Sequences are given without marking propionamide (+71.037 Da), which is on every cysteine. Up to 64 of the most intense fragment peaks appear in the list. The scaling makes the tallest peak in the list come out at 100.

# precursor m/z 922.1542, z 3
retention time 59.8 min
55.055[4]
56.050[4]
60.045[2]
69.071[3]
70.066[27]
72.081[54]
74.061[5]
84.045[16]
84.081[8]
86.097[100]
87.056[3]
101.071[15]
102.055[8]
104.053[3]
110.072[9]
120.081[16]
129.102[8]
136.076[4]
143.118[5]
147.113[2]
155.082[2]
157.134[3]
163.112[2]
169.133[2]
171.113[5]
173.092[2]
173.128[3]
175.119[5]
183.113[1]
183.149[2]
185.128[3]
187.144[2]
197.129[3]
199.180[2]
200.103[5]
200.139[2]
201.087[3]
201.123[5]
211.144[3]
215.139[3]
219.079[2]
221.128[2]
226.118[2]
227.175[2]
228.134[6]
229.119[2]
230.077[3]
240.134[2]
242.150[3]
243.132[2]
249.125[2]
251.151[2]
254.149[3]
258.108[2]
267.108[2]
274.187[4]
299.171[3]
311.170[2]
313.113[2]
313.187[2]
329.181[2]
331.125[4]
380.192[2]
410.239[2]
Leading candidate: DNTIEHLLPLFLAQLKDECPEVR [60%]
Fragment matches: 175.119 is y1+, 274.187 is y2+, 230.077 is b2+, 331.125 is b3+, 313.113 is b3-H2O+, 157.134 is int LA-CO, 183.149 is int LP-CO, 185.128 is int LA, 187.144 is int TI-CO, 197.129 is int TI-H2O, 199.180 is int LL-CO, 200.103 is int AQ, 201.123 is int EV-CO, 211.144 is int LP, 215.139 is int TI, 227.175 is int LL, 229.119 is int EV, 242.150 is int QL, 243.132 is int IE, 251.151 is int HL, 267.108 is int EH, 311.170 is int NTI-H2O, 313.187 is int LAQ, 329.181 is int NTI, 380.192 is int IEH, 70.066 is imm. P, 72.081 is imm. V, 74.061 is imm. T, 84.045 is imm. E-H2O, 84.081 is imm. K-NH3, 86.097 is imm. L/I, 87.056 is imm. N, 101.071 is imm. Q, 102.055 is imm. E, 110.072 is imm. H, 120.081 is imm. F

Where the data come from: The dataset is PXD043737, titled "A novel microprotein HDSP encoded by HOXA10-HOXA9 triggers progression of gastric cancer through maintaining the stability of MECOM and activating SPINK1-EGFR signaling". The sample analysed here came from Homo sapiens. The peptides come from proteins digested with trypsin. Mass spectrometer: Q Exactive HF. Fragmentation method: HCD.